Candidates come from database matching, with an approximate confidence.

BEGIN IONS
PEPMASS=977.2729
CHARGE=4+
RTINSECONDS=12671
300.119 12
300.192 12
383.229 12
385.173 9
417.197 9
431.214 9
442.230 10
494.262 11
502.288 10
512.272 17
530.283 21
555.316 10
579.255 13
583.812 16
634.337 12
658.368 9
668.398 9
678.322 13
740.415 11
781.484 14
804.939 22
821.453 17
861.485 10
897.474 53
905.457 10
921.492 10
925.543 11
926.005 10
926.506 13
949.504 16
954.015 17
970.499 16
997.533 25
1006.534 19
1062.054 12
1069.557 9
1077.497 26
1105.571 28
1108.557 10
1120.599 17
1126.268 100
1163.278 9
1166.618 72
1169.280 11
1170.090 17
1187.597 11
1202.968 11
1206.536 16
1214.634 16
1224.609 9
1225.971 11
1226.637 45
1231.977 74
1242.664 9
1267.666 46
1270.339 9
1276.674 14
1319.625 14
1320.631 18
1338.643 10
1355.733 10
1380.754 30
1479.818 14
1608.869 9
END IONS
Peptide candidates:
1. VLSTEPTADSIKLVLESESLGQEVITPVAESHKVDGK	confident
Monoisotopic mass: 3905.0521 Da; Precursor error: +2.7 ppm; Share of listed intensity explained: 65%; Bonds covered: 20 of 36; Observed mass: 3905.062 Da
Peak assignments:
y9 970.50
y10 1069.56
y11 1166.62
y11^2+ 583.81
y12 1267.67
y12^2+ 634.34
y13 1380.75
y14 1479.82
y14^2+ 740.42
y15 1608.87
y15^2+ 804.94
y17^2+ 897.47
y18^2+ 954.02
y19^2+ 997.53
y20^2+ 1062.05
y21^2+ 1105.57
y22^2+ 1170.09
y23^2+ 1226.64
y32^3+ 1126.27
y33^3+ 1169.28
y34^3+ 1202.97
y35^3+ 1231.98
b3 300.19
b5 530.28
b12 1242.66
b13 1355.73
b4-H2O 383.23
b5-H2O 512.27
a5 502.29
internal PTAD 385.17
internal SESL 417.20
internal LSTE 431.21

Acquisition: The sample derives from Drosophila melanogaster. Experimental condition: strain: S2R+; material: cells; genotype: control knockdown (lacZ dsRNA). Proteolysis: trypsin. Spectra from Q Exactive Plus, fragmentation method HCD.